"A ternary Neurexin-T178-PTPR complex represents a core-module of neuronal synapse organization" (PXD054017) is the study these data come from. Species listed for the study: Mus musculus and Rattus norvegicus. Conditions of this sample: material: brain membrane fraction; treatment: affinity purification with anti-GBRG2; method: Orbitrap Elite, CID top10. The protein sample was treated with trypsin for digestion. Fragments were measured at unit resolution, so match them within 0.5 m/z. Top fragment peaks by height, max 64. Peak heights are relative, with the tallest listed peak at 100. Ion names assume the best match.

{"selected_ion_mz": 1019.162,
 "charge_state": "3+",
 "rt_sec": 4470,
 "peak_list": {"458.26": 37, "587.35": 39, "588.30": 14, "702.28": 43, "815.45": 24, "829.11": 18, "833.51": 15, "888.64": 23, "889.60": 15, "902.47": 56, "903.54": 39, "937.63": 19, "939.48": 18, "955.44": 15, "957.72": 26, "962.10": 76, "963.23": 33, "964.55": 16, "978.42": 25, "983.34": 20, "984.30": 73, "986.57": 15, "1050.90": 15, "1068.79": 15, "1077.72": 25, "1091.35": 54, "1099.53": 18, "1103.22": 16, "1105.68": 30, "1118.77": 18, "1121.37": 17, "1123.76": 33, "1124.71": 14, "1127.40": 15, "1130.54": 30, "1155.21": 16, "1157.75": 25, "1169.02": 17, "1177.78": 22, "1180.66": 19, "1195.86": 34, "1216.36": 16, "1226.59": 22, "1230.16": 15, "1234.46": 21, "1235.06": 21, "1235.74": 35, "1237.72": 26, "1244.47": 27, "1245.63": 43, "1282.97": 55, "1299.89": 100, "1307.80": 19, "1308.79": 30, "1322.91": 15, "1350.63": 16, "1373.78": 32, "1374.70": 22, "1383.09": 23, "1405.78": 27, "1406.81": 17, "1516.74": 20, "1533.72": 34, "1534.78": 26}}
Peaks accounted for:
- 458.26: y4
- 587.35: y5 +E
- 702.28: y6 +D
- 815.45: y7 +L
- 902.47: y8 +S
- 1130.54: y10 +LD
- 1373.78: y12 +EN
- 1533.72: y13 +C(cam)
- 1383.09: y24++
- 1237.72: b10
- 1308.79: b11 +A
- 1077.72: b18++
- 1121.37: b19++ +S
- 1177.78: b20++ +L
- 1235.06: b21++ +D
- 1299.89: b22++ +E
- 1405.78: b24++ +PD
- 1068.79: b18-H2O++
- 1226.59: y11-H2O or b21-NH3++
- 588.30: y5 13C
- 903.54: y8 13C
- 1374.70: y12 13C
- 1534.78: y13 13C
Sequence: KYPN(deam)KYESIIATLC(cam)ENLDSLDEPDAR (45%) or KYPNKYESIIATLC(cam)EN(deam)LDSLDEPDAR (25%)